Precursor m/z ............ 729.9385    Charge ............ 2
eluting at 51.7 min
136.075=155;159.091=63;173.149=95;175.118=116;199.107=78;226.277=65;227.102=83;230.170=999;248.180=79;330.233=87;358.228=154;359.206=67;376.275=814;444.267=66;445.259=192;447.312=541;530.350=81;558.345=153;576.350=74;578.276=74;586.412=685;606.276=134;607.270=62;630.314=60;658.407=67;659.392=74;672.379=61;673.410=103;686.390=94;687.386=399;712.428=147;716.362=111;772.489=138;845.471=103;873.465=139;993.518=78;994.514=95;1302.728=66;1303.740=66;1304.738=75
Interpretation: (+229.16)-QSIEWPLK(+229.16) (0.99)
Elemental formula: C63[13C]8H113N13[15N]2O17
Matched intensity: 60%
From protein: ATPase family gene 2 protein homolog B (AFG2B, Q9BVQ7)
Fragment annotation:
136.075=155 [unassigned];159.091=63 [W immonium];173.149=95 [unassigned];175.118=116 [unassigned];199.107=78 [unassigned];226.277=65 [unassigned];227.102=83 [unassigned];230.170=999 [intact tag];248.180=79 [unassigned];330.233=87 [a1];358.228=154 [b1];359.206=67 [unassigned];376.275=814 [y1];444.267=66 [unassigned];445.259=192 [b2];447.312=541 [unassigned];530.350=81 [a3];558.345=153 [b3];576.350=74 [unassigned];578.276=74 [unassigned];586.412=685 [y3];606.276=134 [unassigned];607.270=62 [unassigned];630.314=60 [unassigned];658.407=67 [unassigned];659.392=74 [a4];672.379=61 [unassigned];673.410=103 [unassigned];686.390=94 [unassigned];687.386=399 [b4];712.428=147 [unassigned];716.362=111 [unassigned];772.489=138 [y4];845.471=103 [a5];873.465=139 [b5];993.518=78 [unassigned];994.514=95 [unassigned];1302.728=66 [unassigned];1303.740=66 [unassigned];1304.738=75 [unassigned]

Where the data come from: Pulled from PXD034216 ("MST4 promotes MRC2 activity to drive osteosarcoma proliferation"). Sample origin: Homo sapiens. Recorded for this sample: strain: SaOS-2; material: osteosarcoma cells; tmt mix: MST4 overexpression and empty vector control, three replicates each. The protease used was trypsin. The measurements used Orbitrap Fusion as the mass spectrometer and HCD for fragmentation.